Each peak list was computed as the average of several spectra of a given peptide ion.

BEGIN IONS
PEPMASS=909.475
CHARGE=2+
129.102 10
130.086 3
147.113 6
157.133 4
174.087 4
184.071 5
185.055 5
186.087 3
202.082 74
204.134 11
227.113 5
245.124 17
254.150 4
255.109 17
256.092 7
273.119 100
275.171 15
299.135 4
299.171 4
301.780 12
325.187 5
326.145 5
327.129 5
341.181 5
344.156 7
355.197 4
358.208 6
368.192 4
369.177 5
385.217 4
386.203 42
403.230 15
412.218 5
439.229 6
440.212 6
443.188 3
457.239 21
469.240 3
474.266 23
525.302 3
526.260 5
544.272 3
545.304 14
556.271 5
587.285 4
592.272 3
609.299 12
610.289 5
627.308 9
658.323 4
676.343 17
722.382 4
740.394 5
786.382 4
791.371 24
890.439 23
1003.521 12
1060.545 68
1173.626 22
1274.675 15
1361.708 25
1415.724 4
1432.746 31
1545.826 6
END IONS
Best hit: NSAIASTIGLVDMAAQAGK (0.99)
Theoretical neutral mass: 1816.9353 Da | Backbone bonds with an ion: 17 of 18 | Order taken from the database: N1-S2
Identified fragments:
y1-H2O	129.102
y1-NH3	130.086
y1	147.113
a2	174.087
b2-H2O	184.071
b2-NH3	185.055
b2	202.082
y2	204.134
a3	245.124
b3-H2O	255.109
b3-NH3	256.092
b3	273.119
y3	275.171
a4	358.208
b4-H2O	368.192
b4-NH3	369.177
y4-H2O	385.217
b4	386.203
y4	403.230
b5-H2O	439.229
b5-NH3	440.212
b5	457.239
y5	474.266
b6-H2O	526.260
b6	544.272
y6	545.304
b7-H2O	627.308
y7	676.343
b8-H2O	740.394
y8	791.371
y9	890.439
y10	1003.521
y11	1060.545
y12	1173.626
y13	1274.675
y14	1361.708
b15	1415.724
y15	1432.746
y16	1545.826

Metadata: The sample was obtained from Escherichia coli. The experiment used HCD for fragmentation.